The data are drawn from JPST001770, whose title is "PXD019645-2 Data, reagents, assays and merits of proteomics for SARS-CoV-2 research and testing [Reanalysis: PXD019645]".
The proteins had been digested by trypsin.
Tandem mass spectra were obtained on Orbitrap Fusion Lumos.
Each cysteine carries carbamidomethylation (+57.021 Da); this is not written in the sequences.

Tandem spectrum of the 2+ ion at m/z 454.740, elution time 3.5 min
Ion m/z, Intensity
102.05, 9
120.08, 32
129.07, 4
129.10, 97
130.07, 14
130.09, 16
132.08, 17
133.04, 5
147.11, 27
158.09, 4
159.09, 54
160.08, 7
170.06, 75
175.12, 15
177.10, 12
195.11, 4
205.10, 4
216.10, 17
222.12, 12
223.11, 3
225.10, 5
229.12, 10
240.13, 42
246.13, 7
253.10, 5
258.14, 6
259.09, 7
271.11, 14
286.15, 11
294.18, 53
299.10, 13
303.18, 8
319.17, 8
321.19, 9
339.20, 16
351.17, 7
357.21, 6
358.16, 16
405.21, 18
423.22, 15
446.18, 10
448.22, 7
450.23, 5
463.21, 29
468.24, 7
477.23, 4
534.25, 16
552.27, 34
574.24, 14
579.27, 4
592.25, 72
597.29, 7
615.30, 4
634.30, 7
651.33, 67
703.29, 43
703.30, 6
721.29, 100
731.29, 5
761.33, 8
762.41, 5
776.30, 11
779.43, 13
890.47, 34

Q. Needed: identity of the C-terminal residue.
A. Lysine, K.

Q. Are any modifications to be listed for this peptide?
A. No, none.

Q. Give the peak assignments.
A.
mz,ion
147.11,y(1) +K
294.18,y(2) +F
423.22,y(3) +E
552.27,y(4) +E
651.33,y(5) +V
779.43,y(6) +K
258.14,b(2) +EK
357.21,b(3) +V
129.10,y(1)-H2O
130.09,y(1)-NH3
405.21,y(3)-H2O
534.25,y(4)-H2O
634.30,y(5)-NH3
762.41,y(6)-NH3
240.13,b(2)-H2O
339.20,b(3)-H2O
468.24,b(4)-H2O
597.29,b(5)-H2O
102.05,a(1)
358.16,internal VEE
120.08,imm. F

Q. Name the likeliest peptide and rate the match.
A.
1. EKVEEFK, probability 99%

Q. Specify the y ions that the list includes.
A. y1, y2, y3, y4, y5 and y6.

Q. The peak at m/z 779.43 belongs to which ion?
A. The ion y(6) gives the peak at m/z 779.43; it corresponds to the last 6 residues (KVEEFK), charge 1+.

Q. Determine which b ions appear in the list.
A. b2 and b3.